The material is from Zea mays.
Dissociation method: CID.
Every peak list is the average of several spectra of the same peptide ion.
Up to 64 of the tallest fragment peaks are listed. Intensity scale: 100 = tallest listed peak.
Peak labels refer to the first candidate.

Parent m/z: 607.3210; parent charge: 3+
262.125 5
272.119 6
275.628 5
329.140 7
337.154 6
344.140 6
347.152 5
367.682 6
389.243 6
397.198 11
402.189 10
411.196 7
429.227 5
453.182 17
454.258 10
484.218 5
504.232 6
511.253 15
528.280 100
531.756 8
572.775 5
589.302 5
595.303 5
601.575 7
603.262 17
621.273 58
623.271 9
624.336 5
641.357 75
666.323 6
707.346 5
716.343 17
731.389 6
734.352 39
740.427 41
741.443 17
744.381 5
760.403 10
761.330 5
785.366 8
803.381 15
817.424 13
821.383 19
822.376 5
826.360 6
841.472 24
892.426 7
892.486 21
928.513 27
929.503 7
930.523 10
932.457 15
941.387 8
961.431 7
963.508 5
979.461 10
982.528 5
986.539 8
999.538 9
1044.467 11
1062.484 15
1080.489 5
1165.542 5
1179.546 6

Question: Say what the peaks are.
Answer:
| m/z | ion |
|---|---|
| 528.280 | y4 |
| 641.357 | y5 |
| 740.427 | y6 |
| 841.472 | y7 |
| 928.513 | y8 |
| 999.538 | y9 |
| 453.182 | b4 |
| 275.628 | b5²⁺ |
| 621.273 | b6 |
| 734.352 | b7 |
| 367.682 | b7²⁺ |
| 821.383 | b8 |
| 411.196 | b8²⁺ |
| 892.426 | b9 |
| 979.461 | b10 |
| 1080.489 | b11 |
| 1179.546 | b12 |
| 511.253 | y4-NH3 |
| 624.336 | y5-NH3 |
| 982.528 | y9-NH3 |
| 603.262 | b6-H2O |
| 716.343 | b7-H2O |
| 803.381 | b8-H2O |
| 402.189 | b8-H2O²⁺ |
| 961.431 | b10-H2O |
| 1062.484 | b11-H2O |
| 531.756 | b11-H2O²⁺ |
| 347.152 | internal SAST |
| 484.218 | internal PMSPA |
| 741.443 | y6 M+1 |
| 822.376 | b8 M+1 |
| 929.503 | y8 M+1 |

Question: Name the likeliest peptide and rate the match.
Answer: HPMSPAISASTVLPQQR
Confidence: 0.99

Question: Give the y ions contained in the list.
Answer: y4, y5, y6, y7, y8 and y9.

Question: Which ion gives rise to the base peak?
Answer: m/z 528.280 is y4: the last 4 residues (PQQR), charge 1+.